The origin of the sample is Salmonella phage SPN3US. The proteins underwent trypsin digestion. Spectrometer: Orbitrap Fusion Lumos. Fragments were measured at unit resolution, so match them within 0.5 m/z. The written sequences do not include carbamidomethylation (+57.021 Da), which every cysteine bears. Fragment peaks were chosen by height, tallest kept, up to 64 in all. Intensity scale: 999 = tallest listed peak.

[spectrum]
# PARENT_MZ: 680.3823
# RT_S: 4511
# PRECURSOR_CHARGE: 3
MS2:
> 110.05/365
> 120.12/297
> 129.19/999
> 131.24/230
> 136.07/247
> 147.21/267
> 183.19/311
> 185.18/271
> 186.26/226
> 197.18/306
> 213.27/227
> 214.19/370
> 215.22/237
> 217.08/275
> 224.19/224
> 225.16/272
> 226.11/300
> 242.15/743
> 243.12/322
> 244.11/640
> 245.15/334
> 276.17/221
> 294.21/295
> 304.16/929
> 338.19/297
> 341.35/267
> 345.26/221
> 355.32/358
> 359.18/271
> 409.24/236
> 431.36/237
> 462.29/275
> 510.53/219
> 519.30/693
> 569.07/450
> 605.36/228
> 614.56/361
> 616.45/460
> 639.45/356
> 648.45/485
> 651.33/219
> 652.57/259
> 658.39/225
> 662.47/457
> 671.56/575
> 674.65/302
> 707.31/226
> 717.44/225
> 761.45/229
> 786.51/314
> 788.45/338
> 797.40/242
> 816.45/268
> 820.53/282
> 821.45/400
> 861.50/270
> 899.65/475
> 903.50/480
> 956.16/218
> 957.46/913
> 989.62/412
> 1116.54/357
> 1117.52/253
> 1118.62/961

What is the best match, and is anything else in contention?
KLVQAVFHNVSTTIEQPK
Match confidence: very high, 99%

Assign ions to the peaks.
129.19 → y1-18
242.15 → b2
519.30 → b9^2
244.11 → y2
903.50 → y8
899.65 → y16^2
569.07 → b10^2
214.19 → a2
110.05 → Imm-H
1116.54 → y10
639.45 → b6
786.51 → b7
674.65 → precursor-18^3
226.11 → y2-18
120.12 → Imm-F
462.29 → b8^2
225.16 → b2-17
816.45 → y7
147.21 → y1
341.35 → b3
1117.52 → y10 isotope
224.19 → b2-18
510.53 → b9-18^2
956.16 → y17^2